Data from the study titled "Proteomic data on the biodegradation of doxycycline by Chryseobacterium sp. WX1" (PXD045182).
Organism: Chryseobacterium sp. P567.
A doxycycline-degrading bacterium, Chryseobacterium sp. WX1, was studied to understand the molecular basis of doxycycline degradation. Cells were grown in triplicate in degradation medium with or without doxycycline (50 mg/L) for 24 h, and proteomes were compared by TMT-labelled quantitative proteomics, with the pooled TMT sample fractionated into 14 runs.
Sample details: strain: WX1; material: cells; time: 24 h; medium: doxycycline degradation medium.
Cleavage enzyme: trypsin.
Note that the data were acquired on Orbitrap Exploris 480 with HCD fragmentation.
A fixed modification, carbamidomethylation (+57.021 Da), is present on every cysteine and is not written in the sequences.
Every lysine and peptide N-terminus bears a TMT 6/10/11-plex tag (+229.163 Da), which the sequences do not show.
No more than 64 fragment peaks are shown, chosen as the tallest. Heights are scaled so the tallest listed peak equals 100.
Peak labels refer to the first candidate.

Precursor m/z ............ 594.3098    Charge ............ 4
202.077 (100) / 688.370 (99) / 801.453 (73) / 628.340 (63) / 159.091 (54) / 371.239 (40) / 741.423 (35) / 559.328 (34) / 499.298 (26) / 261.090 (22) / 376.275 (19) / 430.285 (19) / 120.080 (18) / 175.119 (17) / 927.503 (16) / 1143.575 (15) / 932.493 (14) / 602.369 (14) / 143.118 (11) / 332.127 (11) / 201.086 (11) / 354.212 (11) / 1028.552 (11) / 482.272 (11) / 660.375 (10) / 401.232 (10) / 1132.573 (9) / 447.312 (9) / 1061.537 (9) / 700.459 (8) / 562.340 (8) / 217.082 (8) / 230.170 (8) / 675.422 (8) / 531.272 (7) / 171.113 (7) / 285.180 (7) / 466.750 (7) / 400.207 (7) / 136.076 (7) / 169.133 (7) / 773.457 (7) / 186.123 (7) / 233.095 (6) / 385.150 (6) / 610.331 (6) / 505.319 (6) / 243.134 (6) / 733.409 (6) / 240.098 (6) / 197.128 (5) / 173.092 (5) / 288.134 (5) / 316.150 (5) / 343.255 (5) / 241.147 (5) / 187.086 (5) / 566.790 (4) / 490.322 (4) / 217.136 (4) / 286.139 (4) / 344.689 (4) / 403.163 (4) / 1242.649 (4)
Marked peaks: none
Peptide call: unidentified